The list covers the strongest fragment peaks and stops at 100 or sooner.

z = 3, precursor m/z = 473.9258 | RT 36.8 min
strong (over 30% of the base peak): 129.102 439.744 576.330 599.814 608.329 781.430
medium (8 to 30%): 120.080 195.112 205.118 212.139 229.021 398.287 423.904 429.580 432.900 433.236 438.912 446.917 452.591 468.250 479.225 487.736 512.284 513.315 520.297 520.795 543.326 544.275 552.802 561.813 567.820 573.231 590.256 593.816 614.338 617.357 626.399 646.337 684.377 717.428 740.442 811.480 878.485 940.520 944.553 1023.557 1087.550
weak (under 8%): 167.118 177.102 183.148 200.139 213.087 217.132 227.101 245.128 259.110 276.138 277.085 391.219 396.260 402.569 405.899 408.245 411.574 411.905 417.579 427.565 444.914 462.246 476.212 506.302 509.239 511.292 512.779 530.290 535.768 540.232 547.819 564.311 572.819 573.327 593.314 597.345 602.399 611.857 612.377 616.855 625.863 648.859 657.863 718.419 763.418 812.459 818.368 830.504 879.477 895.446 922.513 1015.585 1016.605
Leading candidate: KM[+15.9949]EANIDRIKVS [99%]
Elemental formula: C59H106N18O20S; Calculated monoisotopic mass: 1418.7551 Da; From protein: Guanine nucleotide-binding protein G(I)/G(S)/G(O) subunit gamma-2 (GNG2, P59768); Location: 20-31; Species: Homo sapiens; Neutral mass: 1418.756 Da; Residues whose order the peaks leave open: none
Peaks accounted for: y2 205.118; y5 602.399; y6 717.428; y7 830.504; y8 944.553; y9 1015.585; y10^2 572.819; y11^2 646.337; b2 276.138; b4 476.212; b5 590.256; b7 818.368; b8^2 487.736; b9 1087.550; b9^2 544.275; b10^2 608.329; b11^2 657.863; y10-17^2 564.311; y11-64^2 614.338; b2-64 212.139; b2-17 259.110; b5-17 573.231; b8-17^2 479.225; b9-64 1023.557; b9-17^2 535.768; b10-17^2 599.814; b11-18^2 648.859; prec-64^3 452.591; prec-17^3 468.250; int RIK 398.287; int DRIK 513.315
Likely interfering peptide: KAVPFPPSHRLTA (3+, m/z 474.27): b2 200.139; b4 396.260; b5 543.326; y5 597.345; y6 684.377; y7 781.430; y8 878.485

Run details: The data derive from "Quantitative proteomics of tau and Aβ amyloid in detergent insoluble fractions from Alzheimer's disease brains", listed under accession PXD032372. The material is from Homo sapiens. Proteins were proteolysed with Lys-N. Measured on Orbitrap Eclipse (HCD).